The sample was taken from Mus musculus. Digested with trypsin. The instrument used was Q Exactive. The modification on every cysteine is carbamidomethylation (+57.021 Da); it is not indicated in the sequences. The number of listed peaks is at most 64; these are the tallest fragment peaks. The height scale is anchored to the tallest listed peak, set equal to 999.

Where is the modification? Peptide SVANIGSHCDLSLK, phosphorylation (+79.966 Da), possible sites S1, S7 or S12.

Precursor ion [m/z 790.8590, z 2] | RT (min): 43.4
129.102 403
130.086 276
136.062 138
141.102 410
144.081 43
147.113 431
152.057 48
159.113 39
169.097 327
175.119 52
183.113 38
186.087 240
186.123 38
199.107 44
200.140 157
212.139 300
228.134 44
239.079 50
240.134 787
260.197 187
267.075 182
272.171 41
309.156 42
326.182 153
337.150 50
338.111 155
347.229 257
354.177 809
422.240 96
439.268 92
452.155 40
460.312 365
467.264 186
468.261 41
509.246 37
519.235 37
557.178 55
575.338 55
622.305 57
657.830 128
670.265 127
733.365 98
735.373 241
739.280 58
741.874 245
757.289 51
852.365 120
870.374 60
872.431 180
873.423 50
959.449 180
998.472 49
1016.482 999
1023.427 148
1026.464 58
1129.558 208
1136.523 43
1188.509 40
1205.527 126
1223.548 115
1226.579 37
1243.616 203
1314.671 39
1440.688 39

Looking at y_9 at 1016.482, y_10 at 1129.558 and y_11 at 1243.616, the match is with S1, not with S7. Ion(s) y_3 at 347.229, y_4 at 460.312 and y_9 at 1016.482: match for S1, no match for S12. Modification site S1, peptide S[+79.9663]VANIGSHCDLSLK.

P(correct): 0.99
Labelled peaks: y_1-H2O at 129.102, y_1-NH3 at 130.086, y_1 at 147.113, b_2-H3PO4 at 169.097, internal AN at 186.087, internal NI-CO at 200.140, internal NI at 228.134, a_2 at 239.079, b_3-H3PO4 at 240.134, y_2 at 260.197, b_2 at 267.075, b_3 at 338.111, y_3 at 347.229, b_4-H3PO4 at 354.177, b_4 at 452.155, y_4 at 460.312, b_5-H3PO4 at 467.264, y_5 at 575.338, y_11 2+ at 622.305, y_12 2+ at 657.830, y_6 at 735.373, precursor-H3PO4 2+ at 741.874, y_7 at 872.431, y_8 at 959.449, y_9-H2O at 998.472, y_9 at 1016.482, b_10-H3PO4 at 1023.427, y_10 at 1129.558, b_11-H3PO4 at 1136.523, b_12-H3PO4 at 1223.548, y_11-NH3 at 1226.579, y_11 at 1243.616